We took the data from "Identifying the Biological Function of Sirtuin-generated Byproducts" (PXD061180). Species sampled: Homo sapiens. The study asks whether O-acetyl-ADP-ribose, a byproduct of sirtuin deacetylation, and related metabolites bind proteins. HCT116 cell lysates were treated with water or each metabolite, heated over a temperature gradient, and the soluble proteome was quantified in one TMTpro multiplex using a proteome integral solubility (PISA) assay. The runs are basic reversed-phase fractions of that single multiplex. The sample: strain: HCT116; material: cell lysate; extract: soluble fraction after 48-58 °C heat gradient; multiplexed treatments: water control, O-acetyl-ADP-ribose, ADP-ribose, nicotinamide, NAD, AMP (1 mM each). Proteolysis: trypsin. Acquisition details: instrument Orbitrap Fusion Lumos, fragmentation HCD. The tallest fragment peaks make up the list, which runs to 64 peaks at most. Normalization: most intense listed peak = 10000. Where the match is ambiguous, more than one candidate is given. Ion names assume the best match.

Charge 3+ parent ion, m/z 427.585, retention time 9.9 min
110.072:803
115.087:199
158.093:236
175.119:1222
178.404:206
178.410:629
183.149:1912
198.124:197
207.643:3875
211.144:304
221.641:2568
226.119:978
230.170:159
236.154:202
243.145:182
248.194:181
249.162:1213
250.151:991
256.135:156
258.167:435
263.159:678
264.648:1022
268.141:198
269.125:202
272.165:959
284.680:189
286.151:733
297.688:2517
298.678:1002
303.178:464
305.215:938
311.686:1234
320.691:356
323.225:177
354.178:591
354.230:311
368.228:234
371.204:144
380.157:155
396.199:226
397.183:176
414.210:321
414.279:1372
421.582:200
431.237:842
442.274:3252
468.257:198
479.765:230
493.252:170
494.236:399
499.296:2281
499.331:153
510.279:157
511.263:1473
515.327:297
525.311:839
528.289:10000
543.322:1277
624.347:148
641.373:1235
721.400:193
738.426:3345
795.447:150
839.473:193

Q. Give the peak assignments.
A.
Imm-H: 110.072
y1-NH3+: 158.093
y1+: 175.119
int PL-CO: 183.149
int PQ-CO: 198.124
int PL: 211.144
b1++: 221.641
int PQ: 226.119
y4-NH3++: 256.135
b2-H2O++: 263.159
y4++: 264.648
b2++: 272.165
y2-NH3+: 286.151
y2+: 303.178
tag ion: 305.215
b3-H2O++: 311.686
b3++: 320.691
int PQQ: 354.178
b4-H2O++: 368.228
y3-NH3+: 414.210
a1+: 414.279
precursor-H2O+++: 421.582
y3+: 431.237
b1+: 442.274
y4-H2O+: 510.279
y4-NH3+: 511.263
a2+: 515.327
b2-H2O+: 525.311
y4+: 528.289
b2+: 543.322
y5-NH3+: 624.347
y5+: 641.373
y6-NH3+: 721.400
y6+: 738.426
y7+: 839.473

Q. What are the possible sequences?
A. [TMTpro]-HTPLPQQR
Confidence: firm, 99%
Could also be: none

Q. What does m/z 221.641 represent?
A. m/z 221.641, ion b1++, the first residue (H), charge 2+.

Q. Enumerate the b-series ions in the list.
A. b1, b2 and b3.